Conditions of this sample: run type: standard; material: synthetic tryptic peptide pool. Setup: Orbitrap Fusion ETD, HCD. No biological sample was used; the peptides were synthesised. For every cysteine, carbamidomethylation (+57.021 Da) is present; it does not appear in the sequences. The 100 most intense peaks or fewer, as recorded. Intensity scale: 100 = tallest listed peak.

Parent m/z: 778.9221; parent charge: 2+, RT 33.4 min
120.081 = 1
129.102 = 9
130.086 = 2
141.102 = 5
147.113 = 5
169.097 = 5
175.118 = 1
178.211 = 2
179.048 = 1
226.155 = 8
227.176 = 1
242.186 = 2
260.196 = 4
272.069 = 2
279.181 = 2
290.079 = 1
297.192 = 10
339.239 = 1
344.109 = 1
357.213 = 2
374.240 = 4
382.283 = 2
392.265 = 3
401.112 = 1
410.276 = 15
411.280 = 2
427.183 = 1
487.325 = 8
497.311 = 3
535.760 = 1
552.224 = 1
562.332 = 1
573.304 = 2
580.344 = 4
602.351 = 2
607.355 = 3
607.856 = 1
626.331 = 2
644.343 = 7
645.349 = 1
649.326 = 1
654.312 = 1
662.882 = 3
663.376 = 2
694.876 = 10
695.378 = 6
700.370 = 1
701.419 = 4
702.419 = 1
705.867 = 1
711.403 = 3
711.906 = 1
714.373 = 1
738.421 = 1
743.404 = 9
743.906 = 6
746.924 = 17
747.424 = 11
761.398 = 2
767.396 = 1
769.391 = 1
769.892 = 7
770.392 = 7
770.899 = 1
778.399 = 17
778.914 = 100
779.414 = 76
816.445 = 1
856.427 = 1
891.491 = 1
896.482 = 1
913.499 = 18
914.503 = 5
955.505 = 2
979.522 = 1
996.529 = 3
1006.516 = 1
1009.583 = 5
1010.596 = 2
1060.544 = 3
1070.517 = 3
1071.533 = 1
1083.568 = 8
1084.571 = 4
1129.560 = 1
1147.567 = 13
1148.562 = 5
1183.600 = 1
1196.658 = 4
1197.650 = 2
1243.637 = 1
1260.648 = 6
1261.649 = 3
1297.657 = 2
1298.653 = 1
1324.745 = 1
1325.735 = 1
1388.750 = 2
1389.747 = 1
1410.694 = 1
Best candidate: APKISM[Oxidation]PDVDLNLK
Match probability: 0.99
Mods: oxidation on M6
Calculated monoisotopic mass: 1555.8280 Da
Explained intensity: 87%
Bond coverage: 13 of 13
Observed mass: 1555.830 Da
Order not fixed by the main ion series: none
Fragment annotation: 778.914 is p^2+ | 779.414 is p^2+ isotope | 913.499 is y(8) | 746.924 is p-CH4SO^2+ | 410.276 is b(4) | 1147.567 is y(10) | 747.424 is p-CH4SO^2+ isotope | 694.876 is y(12)^2+ | 297.192 is b(3) | 743.404 is y(13)^2+ | 129.102 is y(1)-H2O | 226.155 is internal PK | 487.325 is y(4) | 1083.568 is y(10)-CH4SO | 644.343 is b(6) | 695.378 is y(12)^2+ isotope | 743.906 is y(13)^2+ isotope | 1260.648 is y(11) | 169.097 is b(2) | 914.503 is y(8) isotope | 1148.562 is y(10) isotope | 147.113 is y(1) | 141.102 is a(2) | 1196.658 is y(11)-CH4SO | 374.240 is y(3) | 701.419 is y(6) | 580.344 is b(6)-CH4SO | 1084.571 is y(10)-CH4SO isotope | 260.196 is y(2) | 497.311 is b(5) | 1070.517 is b(10) | 1060.544 is y(9) | 662.882 is y(12)-CH4SO^2+ | 996.529 is y(9)-CH4SO | 392.265 is b(4)-H2O | 1261.649 is y(11) isotope | 711.403 is y(13)-CH4SO^2+ | 602.351 is y(5) | 1297.657 is b(12) | 1388.750 is y(12) | 382.283 is a(4) | 626.331 is b(6)-H2O | 663.376 is y(12)-CH4SO^2+ isotope | 1197.650 is y(11)-CH4SO isotope | 411.280 is b(4) isotope | 242.186 is y(2)-H2O | 130.086 is y(1)-NH3 | 279.181 is b(3)-H2O | 573.304 is internal PKISM[Oxidation] | 357.213 is y(3)-NH3 | 1006.516 is b(10)-CH4SO | 645.349 is b(6) isotope | 1183.600 is b(11) | 1129.560 is y(10)-H2O | 856.427 is b(8) | 1324.745 is y(12)-CH4SO | 1298.653 is b(12) isotope | 649.326 is b(12)^2+ | 1243.637 is y(11)-NH3 | 1071.533 is b(10) isotope | 339.239 is internal PKI | 654.312 is internal PDVDLN | 705.867 is b(13)^2+ | 711.906 is y(13)-CH4SO^2+ isotope | 427.183 is internal PDVD | 1389.747 is y(12) isotope | 816.445 is y(7) | 702.419 is y(6) isotope | 535.760 is b(10)^2+ | 891.491 is b(9)-CH4SO | 896.482 is y(8)-NH3 | 1325.735 is y(12)-CH4SO isotope